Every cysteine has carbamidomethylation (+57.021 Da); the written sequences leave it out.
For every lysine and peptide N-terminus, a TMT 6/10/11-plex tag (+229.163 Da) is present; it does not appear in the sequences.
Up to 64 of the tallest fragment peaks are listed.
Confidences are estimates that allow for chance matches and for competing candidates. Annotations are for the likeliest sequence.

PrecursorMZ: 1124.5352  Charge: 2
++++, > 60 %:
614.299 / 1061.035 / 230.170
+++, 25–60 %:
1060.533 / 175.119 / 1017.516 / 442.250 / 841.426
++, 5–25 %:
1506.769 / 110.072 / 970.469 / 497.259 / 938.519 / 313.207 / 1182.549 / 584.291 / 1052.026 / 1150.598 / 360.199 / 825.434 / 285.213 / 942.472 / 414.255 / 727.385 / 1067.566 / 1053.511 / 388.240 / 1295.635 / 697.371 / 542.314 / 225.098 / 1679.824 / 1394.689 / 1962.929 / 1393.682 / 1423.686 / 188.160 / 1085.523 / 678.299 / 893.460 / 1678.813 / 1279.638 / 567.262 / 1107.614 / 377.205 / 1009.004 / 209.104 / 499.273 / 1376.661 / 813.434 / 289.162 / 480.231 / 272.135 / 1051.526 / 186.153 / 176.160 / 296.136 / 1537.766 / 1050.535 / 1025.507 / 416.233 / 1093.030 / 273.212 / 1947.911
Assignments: y1 (175.12) | y2 (289.16) | y3 (360.20) | y4 (497.26) | y5 (584.29) | y6 (697.37) | y7 (825.43) | y8 (938.52) | y9 (1067.57) | b1 (377.21) | b4 (678.30) | y2-NH3 (272.14) | y4-NH3 (480.23) | y5-NH3 (567.26) | y9-NH3 (1050.54) | y10-CH4SO (1150.60) | y11-CH4SO (1279.64) | y12-CH4SO (1393.68) | y13-CH4SO (1506.77) | y15-CH4SO (1678.81) | b2-CH4SO (442.25) | b3-CH4SO (499.27) | b4-CH4SO (614.30) | b5-CH4SO (727.39) | b6-CH4SO (841.43) | b7-CH4SO (970.47) | internal SHA (296.14) | imm(H) (110.07) | intact tag (230.17) | y12-CH4SO isotope (1394.69) | y15-CH4SO isotope (1679.82)
Peptide: M[+15.9949]EGDLNEM[+15.9949]EIQLSHANR (0.99)
Elemental formula: C88[13C]4H151N26[15N]O34S2
Monoisotopic mass: 2247.0463 Da
Precursor error: +4.3 ppm
Explained intensity: 56%
Bonds covered: 11 of 16
Measured neutral mass: 2247.056 Da

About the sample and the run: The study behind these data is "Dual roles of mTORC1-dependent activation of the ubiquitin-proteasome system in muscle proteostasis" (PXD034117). The analysed material came from Mus musculus. Cleaved with trypsin. MS instrument: Q Exactive HF.